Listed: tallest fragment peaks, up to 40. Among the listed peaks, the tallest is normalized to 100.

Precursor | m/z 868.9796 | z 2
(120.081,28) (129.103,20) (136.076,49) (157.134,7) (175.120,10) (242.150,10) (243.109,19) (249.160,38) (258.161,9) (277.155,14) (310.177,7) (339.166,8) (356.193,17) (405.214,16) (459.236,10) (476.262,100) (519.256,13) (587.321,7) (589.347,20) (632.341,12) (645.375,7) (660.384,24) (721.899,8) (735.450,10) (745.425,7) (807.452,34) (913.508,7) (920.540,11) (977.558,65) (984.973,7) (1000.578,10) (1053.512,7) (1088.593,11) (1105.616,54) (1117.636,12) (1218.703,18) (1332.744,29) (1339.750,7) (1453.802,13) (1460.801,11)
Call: YIQNLQGLFALPFGR, probability 99%
Calculated monoisotopic mass: 1735.9410 Da
Mass error: +2.1 ppm
Peaks accounted for: 120.081 is F immonium, 136.076 is Y immonium, 175.120 is y1, 242.150 is int IQ, 243.109 is int QN, 249.160 is a2, 277.155 is b2, 356.193 is int IQN, 405.214 is b3, 459.236 is y4-17, 476.262 is y4, 519.256 is b4, 589.347 is y5, 632.341 is b5, 660.384 is y6, 807.452 is y7, 920.540 is y8, 977.558 is y9, 1088.593 is y10-17, 1105.616 is y10, 1218.703 is y11, 1332.744 is y12, 1460.801 is y13

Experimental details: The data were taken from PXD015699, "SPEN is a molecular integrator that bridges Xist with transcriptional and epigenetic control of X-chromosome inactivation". Sample origin: Mus musculus. Sample details: material: nuclear extract; extract: GFP-trap immunoprecipitate. Peptides were produced with trypsin as the protease. Instrument and fragmentation method: Q Exactive HF-X, HCD.